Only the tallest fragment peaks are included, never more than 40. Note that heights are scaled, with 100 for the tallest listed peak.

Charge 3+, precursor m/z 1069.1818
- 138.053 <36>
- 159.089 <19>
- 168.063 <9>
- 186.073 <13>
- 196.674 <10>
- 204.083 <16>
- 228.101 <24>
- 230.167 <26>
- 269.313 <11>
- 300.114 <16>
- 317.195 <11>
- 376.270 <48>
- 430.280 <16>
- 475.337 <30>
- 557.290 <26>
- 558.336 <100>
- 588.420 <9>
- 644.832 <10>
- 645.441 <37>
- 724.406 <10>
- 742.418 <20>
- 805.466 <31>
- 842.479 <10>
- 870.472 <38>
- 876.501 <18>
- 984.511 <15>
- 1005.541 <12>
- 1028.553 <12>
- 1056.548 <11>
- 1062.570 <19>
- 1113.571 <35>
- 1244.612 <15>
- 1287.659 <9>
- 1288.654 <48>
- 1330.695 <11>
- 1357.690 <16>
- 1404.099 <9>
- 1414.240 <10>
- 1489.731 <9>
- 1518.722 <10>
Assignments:
y1 +K[TMT6plex]	376.270
y2 +V	475.337
y3 +L	588.420
y4 +G	645.441
y5 +C[Carbamidomethyl]	805.466
y6 +A	876.501
y7 +E	1005.541
y8 +G	1062.570
y10 +PE	1288.654
y10²⁺	644.832
b1 +[TMT6plex]-S	317.195
b2 +L	430.280
b3 +Q	558.336
b5 +PS	742.418
b6 +Q	870.472
b7 +W	1056.548
b8 +G	1113.571
b9 +M	1244.612
b10 +L	1357.690
b5-H2O	724.406
a6	842.479
a7	1028.553
internal-PSD	300.114
immonium W	159.089
cleaved tag	230.167
Sequence: [TMT6plex]-SLQPSQWGMLC[Carbamidomethyl]PSDTPEGEAC[Carbamidomethyl]GLVK[TMT6plex]
Reliability: secure, 99%
Error: -13.2 ppm; Bond coverage: 18 of 24; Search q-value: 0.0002; Source protein: DNA-directed RNA polymerase III subunit RPC2 (Polr3b, P59470); Protein positions: 470-494; Organism: Mus musculus; Measured neutral mass: 3204.524 Da; Order not shown by the fragments: P4-S5, C11-T15, P16-E17

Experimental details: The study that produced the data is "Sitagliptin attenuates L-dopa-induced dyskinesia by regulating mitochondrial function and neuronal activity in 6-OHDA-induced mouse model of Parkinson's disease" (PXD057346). Source species: Mus musculus. Experimental condition: run type: fraction series; material: striatum; mixed conditions: vehicle + L-dopa and sitagliptin + L-dopa; fraction: fraction 03. Digested with trypsin. The instrument was Orbitrap Exploris 240, and the fragmentation method was HCD.